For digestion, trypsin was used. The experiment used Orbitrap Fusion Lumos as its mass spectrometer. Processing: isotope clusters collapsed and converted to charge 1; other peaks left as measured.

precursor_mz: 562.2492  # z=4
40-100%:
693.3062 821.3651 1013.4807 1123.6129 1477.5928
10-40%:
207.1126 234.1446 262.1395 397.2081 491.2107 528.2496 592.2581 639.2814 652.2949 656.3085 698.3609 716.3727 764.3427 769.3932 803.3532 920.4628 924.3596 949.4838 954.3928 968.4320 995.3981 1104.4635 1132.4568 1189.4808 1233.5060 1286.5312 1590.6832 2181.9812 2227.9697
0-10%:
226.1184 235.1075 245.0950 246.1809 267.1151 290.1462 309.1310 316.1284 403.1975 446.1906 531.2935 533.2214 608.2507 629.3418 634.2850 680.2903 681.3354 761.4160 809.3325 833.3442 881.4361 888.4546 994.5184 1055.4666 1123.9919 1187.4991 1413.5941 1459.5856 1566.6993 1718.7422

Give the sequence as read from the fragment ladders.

The neutral mass calculated from the precursor m/z 562.2492 and charge 4+ is 2244.968 Da.

The y ladder begins at 19.018 (water plus a proton) and is read from the C-terminus:
y2 234.1446: +215.1268 = perhaps K + S (order unknown)
y3 397.2081: +163.0635 = Y
y4 528.2496: +131.0415 = M
y5 656.3085: +128.0589 = Q
y6 769.3932: +113.0847 = L/I
y8 1013.4807: +244.0875 = perhaps D + E, or M(+15.99) + P (order unknown)
y 1566.6993: +553.2186 = residues left unassigned
Whole peptide (MH+) minus the last y ion: 679.28 = residues left unassigned

The b series goes from the N-terminus, and its starting value is a proton (1.007):
b 309.1310: +308.1237 = residues left unassigned
b 446.1906: +137.0596 = H
b 533.2214: +87.0308 = S
b 680.2903: +147.0689 = F
b 809.3325: +129.0422 = E
b 924.3596: +115.0271 = D
b 995.3981: +71.0385 = A
b 1132.4568: +137.0587 = H
b 1233.5060: +101.0492 = T
b 1477.5928: +244.0868 = perhaps D + E, or M(+15.99) + P (order unknown)
b 1590.6832: +113.0904 = L/I
b 1718.7422: +128.0590 = Q

Together the steps give <308.1237>HSFEDAHT<244.0868>LQMY<215.1268>, with each open stretch written as its mass. Leu and Ile weigh the same, so both are written L.

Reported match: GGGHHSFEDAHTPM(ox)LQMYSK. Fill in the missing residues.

308.1237: GGGH, 308.123 by calculation
244.0868: PM(ox), 244.088 by calculation
215.1268: SK, 215.127 by calculation
The peptide's calculated mass is 2244.968 Da.

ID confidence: 99%
Identified fragments: y2 (234.1446) | b6^2+ (267.1151) | b4 (309.1310) | y3 (397.2081) | b5 (446.1906) | y4 (528.2496) | b6 (533.2214) | b12-H2O^2+ (608.2507) | y5-NH3 (639.2814) | a7 (652.2949) | y5 (656.3085) | b7 (680.2903) | y6 (769.3932) | b8 (809.3325) | b9 (924.3596) | y8-CH4SO (949.4838) | b10 (995.3981) | y8 (1013.4807) | a11 (1104.4635) | b11 (1132.4568) | b12 (1233.5060) | b14-CH4SO (1413.5941) | b14-H2O (1459.5856) | b14 (1477.5928) | y13 (1566.6993) | b15 (1590.6832) | b16 (1718.7422)